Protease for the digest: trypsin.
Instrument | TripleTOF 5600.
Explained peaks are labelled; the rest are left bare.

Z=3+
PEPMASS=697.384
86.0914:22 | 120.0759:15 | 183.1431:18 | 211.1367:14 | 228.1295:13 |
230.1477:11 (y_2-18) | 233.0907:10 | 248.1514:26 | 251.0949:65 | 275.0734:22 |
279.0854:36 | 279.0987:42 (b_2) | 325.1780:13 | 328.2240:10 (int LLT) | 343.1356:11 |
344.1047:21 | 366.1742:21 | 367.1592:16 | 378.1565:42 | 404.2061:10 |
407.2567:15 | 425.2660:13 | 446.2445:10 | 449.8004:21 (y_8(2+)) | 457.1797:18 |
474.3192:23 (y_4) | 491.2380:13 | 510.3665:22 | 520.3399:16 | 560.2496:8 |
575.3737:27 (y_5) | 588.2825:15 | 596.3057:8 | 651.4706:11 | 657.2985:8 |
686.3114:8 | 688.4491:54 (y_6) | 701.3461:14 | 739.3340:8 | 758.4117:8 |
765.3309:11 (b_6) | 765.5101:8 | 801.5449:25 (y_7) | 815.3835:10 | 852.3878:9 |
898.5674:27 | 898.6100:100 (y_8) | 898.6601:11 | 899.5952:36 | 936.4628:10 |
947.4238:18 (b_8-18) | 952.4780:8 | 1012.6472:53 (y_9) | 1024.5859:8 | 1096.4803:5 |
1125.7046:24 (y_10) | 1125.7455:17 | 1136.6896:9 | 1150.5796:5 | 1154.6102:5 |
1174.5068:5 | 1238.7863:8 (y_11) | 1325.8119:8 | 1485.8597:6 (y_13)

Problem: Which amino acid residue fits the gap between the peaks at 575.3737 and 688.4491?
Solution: Gap: 113.0754 | Match: leucine or isoleucine (L/I) | Residue mass: 113.0841

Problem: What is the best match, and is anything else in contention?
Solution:
1. DYVLNC[+57.0215]SILNPLLTLLTK (99%)

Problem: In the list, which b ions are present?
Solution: b2 and b6.

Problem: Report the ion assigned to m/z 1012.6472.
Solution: m/z 1012.6472 is identified as y_9, representing the last 9 residues (NPLLTLLTK), charge 1+.

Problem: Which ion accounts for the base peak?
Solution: The signal at m/z 898.6100 corresponds to y_8, namely the last 8 residues (PLLTLLTK), charge 1+.